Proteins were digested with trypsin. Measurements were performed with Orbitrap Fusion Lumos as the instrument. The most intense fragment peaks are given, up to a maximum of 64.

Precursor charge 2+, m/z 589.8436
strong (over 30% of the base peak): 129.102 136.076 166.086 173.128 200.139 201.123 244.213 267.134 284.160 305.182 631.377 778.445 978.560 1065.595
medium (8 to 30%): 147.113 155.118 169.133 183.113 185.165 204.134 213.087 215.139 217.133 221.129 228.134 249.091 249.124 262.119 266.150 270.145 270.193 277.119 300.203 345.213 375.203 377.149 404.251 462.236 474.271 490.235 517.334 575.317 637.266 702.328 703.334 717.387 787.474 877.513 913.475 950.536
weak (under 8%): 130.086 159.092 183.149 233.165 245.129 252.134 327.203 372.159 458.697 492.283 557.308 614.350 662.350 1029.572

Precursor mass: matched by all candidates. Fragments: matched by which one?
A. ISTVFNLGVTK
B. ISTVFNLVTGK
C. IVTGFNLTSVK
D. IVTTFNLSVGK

B (ISTVFNLVTGK). Counting the matched b and y ions gives 10 for A, 12 for B, 2 for C and 3 for D.

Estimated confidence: confident
Peaks accounted for:
y1-H2O: 129.102
y1-NH3: 130.086
y1: 147.113
a2: 173.128
b2-H2O: 183.113
int. NL-CO: 200.139
b2: 201.123
y2: 204.134
int. NL: 228.134
int. FN: 262.119
b3-H2O: 284.160
y3: 305.182
int. NLV: 327.203
int. FNL: 375.203
y4: 404.251
int. TVFN: 462.236
int. VFNL: 474.271
y5: 517.334
y6-NH3: 614.350
y6: 631.377
b6: 662.350
y7: 778.445
y8: 877.513
y9: 978.560
y10: 1065.595